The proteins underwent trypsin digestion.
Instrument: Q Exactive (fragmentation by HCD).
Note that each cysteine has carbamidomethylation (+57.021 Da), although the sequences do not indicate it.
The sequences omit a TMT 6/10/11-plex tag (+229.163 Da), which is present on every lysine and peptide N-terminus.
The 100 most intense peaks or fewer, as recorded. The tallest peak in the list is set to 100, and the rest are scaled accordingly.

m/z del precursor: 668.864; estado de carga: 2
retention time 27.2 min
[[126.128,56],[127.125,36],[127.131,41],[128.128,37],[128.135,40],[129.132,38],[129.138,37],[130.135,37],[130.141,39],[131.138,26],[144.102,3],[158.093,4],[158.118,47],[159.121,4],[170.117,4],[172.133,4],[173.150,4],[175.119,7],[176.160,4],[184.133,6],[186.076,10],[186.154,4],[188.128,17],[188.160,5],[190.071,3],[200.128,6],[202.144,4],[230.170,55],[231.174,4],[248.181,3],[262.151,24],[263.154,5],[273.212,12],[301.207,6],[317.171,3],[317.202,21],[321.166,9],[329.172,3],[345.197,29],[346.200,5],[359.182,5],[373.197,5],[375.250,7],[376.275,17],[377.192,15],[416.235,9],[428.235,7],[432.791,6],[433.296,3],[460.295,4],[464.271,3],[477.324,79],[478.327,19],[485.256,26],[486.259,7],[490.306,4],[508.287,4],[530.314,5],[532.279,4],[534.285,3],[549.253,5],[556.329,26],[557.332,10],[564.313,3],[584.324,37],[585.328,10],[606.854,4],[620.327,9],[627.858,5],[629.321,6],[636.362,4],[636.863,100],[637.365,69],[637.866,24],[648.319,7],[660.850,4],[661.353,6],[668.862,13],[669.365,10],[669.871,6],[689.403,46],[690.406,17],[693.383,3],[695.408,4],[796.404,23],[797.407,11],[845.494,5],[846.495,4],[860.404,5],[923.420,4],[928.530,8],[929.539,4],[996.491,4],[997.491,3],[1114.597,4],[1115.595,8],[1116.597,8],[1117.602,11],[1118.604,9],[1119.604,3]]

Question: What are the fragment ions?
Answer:
376.275 y1
477.324 y2
689.403 y4
845.494 y6
345.197 b1
549.253 b3
648.319 b4
860.404 b6
460.295 y2-NH3
928.530 y7-CH4SO
428.235 b2-CH4SO
485.256 b3-CH4SO
584.324 b4-CH4SO
796.404 b6-CH4SO
317.202 a1
620.327 a4
636.863 prec-CH4SO²⁺
668.862 prec²⁺
230.170 cleaved tag
126.128 reporter
127.125 reporter
127.131 reporter
128.128 reporter
128.135 reporter
129.132 reporter
129.138 reporter
130.135 reporter
130.141 reporter
131.138 reporter
231.174 cleaved tag M+1
346.200 b1 M+1
478.327 y2 M+1
486.259 b3-CH4SO M+1
585.328 b4-CH4SO M+1
637.365 prec-CH4SO²⁺ M+1
637.866 prec-CH4SO²⁺ M+2
669.365 prec²⁺ M+1
669.871 prec²⁺ M+2
690.406 y4 M+1
797.407 b6-CH4SO M+1
846.495 y6 M+1
929.539 y7-CH4SO M+1

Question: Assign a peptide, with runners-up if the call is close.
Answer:
#1 DM[+15.9949]GVPDTK (almost certain, 99%)

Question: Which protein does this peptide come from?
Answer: Monocarboxylate transporter 4 (Slc16a3, P57787), residues 259 to 266.